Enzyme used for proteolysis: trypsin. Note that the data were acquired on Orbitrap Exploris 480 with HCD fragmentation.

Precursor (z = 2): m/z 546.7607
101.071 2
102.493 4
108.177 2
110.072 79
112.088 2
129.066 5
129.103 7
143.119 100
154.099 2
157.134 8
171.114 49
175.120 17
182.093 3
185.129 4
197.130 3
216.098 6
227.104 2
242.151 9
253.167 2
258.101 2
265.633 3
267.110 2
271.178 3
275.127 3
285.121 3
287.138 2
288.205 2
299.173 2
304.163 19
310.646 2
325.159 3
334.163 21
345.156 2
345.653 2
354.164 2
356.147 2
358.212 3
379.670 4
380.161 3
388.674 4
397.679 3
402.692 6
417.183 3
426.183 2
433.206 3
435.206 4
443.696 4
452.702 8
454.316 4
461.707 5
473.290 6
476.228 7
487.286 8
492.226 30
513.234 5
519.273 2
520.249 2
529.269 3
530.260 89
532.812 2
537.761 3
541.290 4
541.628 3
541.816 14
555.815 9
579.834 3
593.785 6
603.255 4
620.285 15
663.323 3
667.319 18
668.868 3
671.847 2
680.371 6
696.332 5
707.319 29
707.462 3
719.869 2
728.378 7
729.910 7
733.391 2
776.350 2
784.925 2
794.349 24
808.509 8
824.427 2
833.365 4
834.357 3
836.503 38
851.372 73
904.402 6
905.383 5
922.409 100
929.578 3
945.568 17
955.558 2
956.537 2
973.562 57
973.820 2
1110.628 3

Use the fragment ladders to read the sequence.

The precursor at m/z 546.7607 with charge 2+ has a neutral mass of 1091.507 Da.

y ladder, starting at 19.018 for water plus a proton, read from the C-terminus:
y1 175.120: +156.102 = R
y2 304.163: +129.043 = E
y3 435.206: +131.043 = M
y4 492.226: +57.020 = G
y5 620.285: +128.059 = Q
y6 707.319: +87.034 = S
y7 794.349: +87.030 = S
y8 851.372: +57.023 = G
y9 922.409: +71.037 = A
Taking the last y ion from MH+ leaves 170.11 = a gap, perhaps A + V, or G + L/I

Reading the b ions from the N-terminus, with a proton (1.007) as the start:
b2 171.114: +170.107 = a gap, perhaps A + V, or G + L/I
b3 242.151: +71.037 = A
b4 299.173: +57.022 = G

Reading, N- to C-terminus: {170.107}AGSSQGMER (unresolved stretches are given as masses).

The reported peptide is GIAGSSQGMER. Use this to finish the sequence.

The gap of 170.107 is GI, calculated 170.106.
Whole peptide: calculated 1091.503 Da, measured 1091.507.

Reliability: 99%
Fragment ions:
- 101.071: immonium Q
- 112.088: immonium R-NH3
- 129.066: internal AG
- 143.119: a2
- 171.114: b2
- 175.120: y1
- 216.098: internal SQ
- 242.151: b3
- 271.178: a4
- 287.138: y2-NH3
- 299.173: b4
- 304.163: y2
- 310.646: y5²⁺
- 345.156: y6-H2O²⁺
- 345.653: y6-NH3²⁺
- 354.164: y6²⁺
- 388.674: y7-H2O²⁺
- 397.679: y7²⁺
- 417.183: y8-H2O²⁺
- 435.206: y3
- 452.702: y9-H2O²⁺
- 461.707: y9²⁺
- 492.226: y4
- 537.761: parent-H2O²⁺
- 603.255: y5-NH3
- 620.285: y5
- 707.319: y6
- 794.349: y7
- 833.365: y8-H2O
- 851.372: y8
- 904.402: y9-H2O
- 905.383: y9-NH3
- 922.409: y9
Further peaks fit a co-eluting peptide: ALLRPVGEHHPEER/3 at m/z 547.30, with b2 185.129, y3 433.206, b4 454.316, y4 530.260, y5 667.319, b7 707.462, b8 836.503, b9 973.562, b10 1110.628